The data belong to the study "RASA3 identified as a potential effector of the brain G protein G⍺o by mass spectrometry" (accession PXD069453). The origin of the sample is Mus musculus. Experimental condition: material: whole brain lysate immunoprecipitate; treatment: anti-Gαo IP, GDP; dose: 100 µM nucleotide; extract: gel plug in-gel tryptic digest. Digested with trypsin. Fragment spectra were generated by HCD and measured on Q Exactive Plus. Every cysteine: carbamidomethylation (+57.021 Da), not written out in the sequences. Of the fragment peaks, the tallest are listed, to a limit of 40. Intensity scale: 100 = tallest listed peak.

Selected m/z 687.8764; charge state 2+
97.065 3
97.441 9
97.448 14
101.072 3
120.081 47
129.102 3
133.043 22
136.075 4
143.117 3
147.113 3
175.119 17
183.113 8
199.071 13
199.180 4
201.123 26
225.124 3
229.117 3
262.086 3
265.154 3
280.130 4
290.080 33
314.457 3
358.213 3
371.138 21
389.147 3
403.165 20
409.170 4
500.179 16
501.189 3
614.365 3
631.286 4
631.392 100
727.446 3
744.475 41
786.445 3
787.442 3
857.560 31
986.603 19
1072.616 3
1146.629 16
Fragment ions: 120.081 = Imm-F, 133.043 = Imm-C(cam), 175.119 = y1, 201.123 = a2, 229.117 = b2, 262.086 = internal CQ[Deamidated]-CO, 290.080 = internal CQ[Deamidated], 358.213 = internal LPF, 371.138 = b3-H2O, 389.147 = b3, 403.165 = internal CQ[Deamidated]L, 500.179 = b4-H2O, 614.365 = y5-NH3, 631.392 = y5, 727.446 = y6-NH3, 744.475 = y6, 857.560 = y7, 986.603 = y8, 1146.629 = y9
Sequence: EVCQ[Deamidated]LLPFLVR 0.99
Mods: deamidation on Q4; Formula: C63H103N15O17S; Share of listed intensity explained: 81%; Backbone bonds with an ion: 6 of 10; Source protein: Neurochondrin (Ncdn, Q9Z0E0); Residues whose order the peaks leave open: E1-V2, P7-V10